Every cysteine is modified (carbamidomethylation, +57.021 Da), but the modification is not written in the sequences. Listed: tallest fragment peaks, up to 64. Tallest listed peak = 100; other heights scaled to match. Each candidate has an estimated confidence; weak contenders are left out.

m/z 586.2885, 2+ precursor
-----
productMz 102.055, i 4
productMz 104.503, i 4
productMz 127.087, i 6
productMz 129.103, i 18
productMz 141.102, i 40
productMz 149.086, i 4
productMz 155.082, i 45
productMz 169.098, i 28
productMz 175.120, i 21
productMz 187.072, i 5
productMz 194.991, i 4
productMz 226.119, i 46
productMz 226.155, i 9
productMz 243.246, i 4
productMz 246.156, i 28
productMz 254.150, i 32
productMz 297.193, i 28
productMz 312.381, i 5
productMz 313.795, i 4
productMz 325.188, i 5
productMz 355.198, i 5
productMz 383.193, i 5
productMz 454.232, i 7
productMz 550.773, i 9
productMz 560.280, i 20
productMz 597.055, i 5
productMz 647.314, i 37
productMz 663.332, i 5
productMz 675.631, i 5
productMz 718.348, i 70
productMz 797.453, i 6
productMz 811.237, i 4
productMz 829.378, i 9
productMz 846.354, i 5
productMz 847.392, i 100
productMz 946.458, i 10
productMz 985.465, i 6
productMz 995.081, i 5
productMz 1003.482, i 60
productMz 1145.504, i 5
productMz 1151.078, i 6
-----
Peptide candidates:
  APGVEASGAGEAR - almost certain, 99%
Theoretical neutral mass: 1170.5629 Da | Bonds covered: 9 of 12 | From protein: Tumor necrosis factor receptor superfamily member 1B (TNFRSF1B, P20333) | Taxon: Homo sapiens | Neutral mass: 1170.562 Da | Residues whose order the peaks leave open: G8-E11
Peak identities: E immonium (102.055); PG-CO internal (127.087); a(2) (141.102); PG internal (155.082); b(2) (169.098); y(1) (175.120); GE internal (187.072); b(3) (226.119); y(2) (246.156); PGV internal (254.150); a(4) (297.193); b(4) (325.188); PGVE internal (383.193); b(5) (454.232); y(12)^2 (550.773); y(6) (560.280); y(7) (647.314); y(8) (718.348); y(9)-H2O (829.378); y(9) (847.392); y(10) (946.458); y(11)-H2O (985.465); y(11) (1003.482)

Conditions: Sample from Homo sapiens. The study asks why the celiac disease associated HLA-DQ variants DQ2.5, DQ2.2 and DQ7.5 carry different disease risks by comparing the self-peptides they present. HLA-DQ molecules were affinity purified from nine EBV-transformed B-lymphoblastoid cell lines, three per DQ type, and the bound peptides were eluted. Each cell line had two biological experiments, each run in triplicate by LC-MS/MS, for label-free relative quantification and binding motif analysis. HLA-DQ was affinity purified with anti-DQ antibody SPV-L3, and peptides were acid eluted and desalted on C18 tips. Analysis used nano-LC on a PepMap C18 15 cm column with a 45 min gradient, Q Exactive data-dependent MS/MS, and MaxQuant label-free quantification. Fragmentation was carried out by HCD.